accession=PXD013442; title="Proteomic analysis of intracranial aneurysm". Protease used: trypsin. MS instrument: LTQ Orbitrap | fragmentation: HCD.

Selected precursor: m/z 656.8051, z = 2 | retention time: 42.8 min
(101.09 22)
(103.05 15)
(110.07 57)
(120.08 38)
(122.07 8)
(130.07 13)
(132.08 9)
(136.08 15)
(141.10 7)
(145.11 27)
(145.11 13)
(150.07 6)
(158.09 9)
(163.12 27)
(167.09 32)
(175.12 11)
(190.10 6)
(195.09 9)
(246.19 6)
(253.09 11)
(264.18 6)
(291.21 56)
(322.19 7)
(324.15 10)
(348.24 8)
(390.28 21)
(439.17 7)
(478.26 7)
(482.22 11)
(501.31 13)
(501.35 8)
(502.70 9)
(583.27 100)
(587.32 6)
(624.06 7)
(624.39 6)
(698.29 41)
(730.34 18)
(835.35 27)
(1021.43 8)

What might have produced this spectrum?
[iTRAQ4plex]-FWHDTC[Carbamidomethyl]FR (prob. 0.99)

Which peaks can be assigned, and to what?
y1 = 175.12, y2 = 322.19, y3 = 482.22, y4 = 583.27, y5 = 698.29, y6 = 835.35, y7 = 1021.43, b2 = 478.26, b4 = 730.34, y1-NH3 = 158.09, y7-NH3^2 = 502.70, a1 = 264.18, a3 = 587.32, internal HD = 253.09, internal WH = 324.15, internal WHD = 439.17, H immonium = 110.07, F immonium = 120.08, intact tag = 145.11

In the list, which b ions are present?
b2 and b4.

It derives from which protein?
Four and a half LIM domains protein 1 (FHL1, Q13642), residues 60 to 67.